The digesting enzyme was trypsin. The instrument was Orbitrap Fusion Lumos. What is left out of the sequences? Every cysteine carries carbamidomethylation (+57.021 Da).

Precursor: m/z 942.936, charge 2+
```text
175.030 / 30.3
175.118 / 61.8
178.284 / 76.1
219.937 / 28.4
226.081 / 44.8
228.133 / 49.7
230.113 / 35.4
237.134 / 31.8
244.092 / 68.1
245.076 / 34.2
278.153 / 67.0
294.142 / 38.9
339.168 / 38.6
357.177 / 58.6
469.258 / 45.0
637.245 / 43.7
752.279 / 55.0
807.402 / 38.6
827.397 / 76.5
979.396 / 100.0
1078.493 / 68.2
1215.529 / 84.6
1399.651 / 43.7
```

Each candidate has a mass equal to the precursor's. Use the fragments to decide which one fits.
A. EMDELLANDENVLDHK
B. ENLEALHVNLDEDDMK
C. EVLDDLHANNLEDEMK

The answer is B.

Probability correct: 0.99
Annotated peaks:
979.396: y8
1215.529: y10
244.092: b2
278.153: y2
357.177: b3
752.279: y6
228.133: internal NL
226.081: b2-H2O
637.245: y5
1399.651: y12
807.402: b7
339.168: b3-H2O
245.076: internal DE
237.134: internal HV